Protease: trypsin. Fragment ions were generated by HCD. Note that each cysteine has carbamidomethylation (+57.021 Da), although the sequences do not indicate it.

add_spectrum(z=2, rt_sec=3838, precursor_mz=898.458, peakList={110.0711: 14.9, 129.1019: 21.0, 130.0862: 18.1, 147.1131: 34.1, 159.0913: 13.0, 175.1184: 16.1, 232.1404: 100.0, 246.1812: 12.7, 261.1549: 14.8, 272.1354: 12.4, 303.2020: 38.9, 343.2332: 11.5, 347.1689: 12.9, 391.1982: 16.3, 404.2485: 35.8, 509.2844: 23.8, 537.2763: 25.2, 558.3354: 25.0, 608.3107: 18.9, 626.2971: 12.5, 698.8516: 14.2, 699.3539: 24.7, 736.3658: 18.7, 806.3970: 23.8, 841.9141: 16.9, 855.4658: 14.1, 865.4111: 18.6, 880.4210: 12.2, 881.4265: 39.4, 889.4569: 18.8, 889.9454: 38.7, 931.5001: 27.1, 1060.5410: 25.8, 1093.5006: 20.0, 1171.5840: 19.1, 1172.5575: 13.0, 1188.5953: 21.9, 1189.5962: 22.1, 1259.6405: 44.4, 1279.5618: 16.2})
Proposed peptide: IATNHAQEGGNWLTGVK
Confidence in the match: almost certain, 99%
Could also be: none close
PTMs: none
Formula: C78H122N24O25
Calculated monoisotopic mass: 1794.9013 Da
Cleavages seen: 13 of 16
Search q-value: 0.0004
Precursor neutral mass: 1794.901 Da
Specificity: one end was not made by the enzyme
Stretches of unproven order: T3-N4, G9-N11
Interpreted peaks: Imm-H = 110.07 | y1-H2O = 129.10 | y1-NH3 = 130.09 | y1 = 147.11 | Imm-W = 159.09 | y2 = 246.18 | y3 = 303.20 | y4 = 404.25 | a5 = 509.28 | b5 = 537.28 | b6 = 608.31 | y13²⁺ = 698.85 | b7 = 736.37 | y15²⁺ = 806.40 | y16²⁺ = 841.91 | b8 = 865.41 | parent-H2O²⁺ = 889.46 | parent-NH3²⁺ = 889.95 | y9 = 931.50 | y10 = 1060.54 | b11 = 1093.50 | y11-NH3 = 1171.58 | y11 = 1188.60 | y11 13C = 1189.60 | y12 = 1259.64 | b12 = 1279.56